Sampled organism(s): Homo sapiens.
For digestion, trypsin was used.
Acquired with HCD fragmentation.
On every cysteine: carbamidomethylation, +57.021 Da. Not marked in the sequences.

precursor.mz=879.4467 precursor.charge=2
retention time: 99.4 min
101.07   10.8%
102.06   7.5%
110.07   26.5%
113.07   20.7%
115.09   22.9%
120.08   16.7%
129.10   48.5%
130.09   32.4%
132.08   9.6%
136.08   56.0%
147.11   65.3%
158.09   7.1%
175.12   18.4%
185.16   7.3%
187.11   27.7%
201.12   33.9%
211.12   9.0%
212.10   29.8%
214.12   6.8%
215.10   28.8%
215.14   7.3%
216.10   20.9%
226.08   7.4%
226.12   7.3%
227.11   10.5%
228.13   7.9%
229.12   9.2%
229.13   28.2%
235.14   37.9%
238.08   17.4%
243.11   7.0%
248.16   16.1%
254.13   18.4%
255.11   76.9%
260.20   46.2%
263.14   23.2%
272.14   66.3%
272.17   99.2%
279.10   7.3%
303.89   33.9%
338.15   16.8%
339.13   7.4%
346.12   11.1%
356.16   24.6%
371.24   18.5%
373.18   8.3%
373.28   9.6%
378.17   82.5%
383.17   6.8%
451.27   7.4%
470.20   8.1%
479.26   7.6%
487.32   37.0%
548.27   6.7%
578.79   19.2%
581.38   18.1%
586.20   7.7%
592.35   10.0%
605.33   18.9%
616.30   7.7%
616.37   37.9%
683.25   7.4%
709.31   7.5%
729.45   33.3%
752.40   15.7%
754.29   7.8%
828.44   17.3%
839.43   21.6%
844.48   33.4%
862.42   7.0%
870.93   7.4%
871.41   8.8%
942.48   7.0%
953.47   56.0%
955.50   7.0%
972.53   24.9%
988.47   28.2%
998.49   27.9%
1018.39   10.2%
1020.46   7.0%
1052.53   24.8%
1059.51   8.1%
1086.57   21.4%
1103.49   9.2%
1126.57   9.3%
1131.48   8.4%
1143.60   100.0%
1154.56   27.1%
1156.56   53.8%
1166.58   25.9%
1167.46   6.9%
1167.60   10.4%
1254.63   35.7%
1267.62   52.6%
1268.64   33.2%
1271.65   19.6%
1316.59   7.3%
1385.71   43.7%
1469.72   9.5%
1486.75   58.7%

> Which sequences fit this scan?
NR(+0.98)TNQGNQDLENLIK
Reliability: 0.99

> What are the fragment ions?
147.11 → y(1)+
260.20 → y(2)+
373.28 → y(3)+
487.32 → y(4)+
616.37 → y(5)+
729.45 → y(6)+
844.48 → y(7)+
972.53 → y(8)+
1086.57 → y(9)+
1143.60 → y(10)+
1271.65 → y(11)+
1385.71 → y(12)+
1486.75 → y(13)+
272.14 → b(2)+
373.18 → b(3)+
129.10 → y(1)-H2O+
130.09 → y(1)-NH3+
955.50 → y(8)-NH3+
1126.57 → y(10)-NH3+
1254.63 → y(11)-NH3+
1469.72 → y(13)-NH3+
254.13 → b(2)-H2O+
255.11 → b(2)-NH3+
356.16 → b(3)-NH3+
470.20 → b(4)-NH3+
870.93 → precursor-NH3++
101.07 → imm Q
102.06 → imm E

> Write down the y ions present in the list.
y1, y2, y3, y4, y5, y6, y7, y8, y9, y10, y11, y12 and y13.

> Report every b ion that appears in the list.
b2 and b3.

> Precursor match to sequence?
The theoretical value, m/z 879.4425, yields a relative error of +4.8 ppm.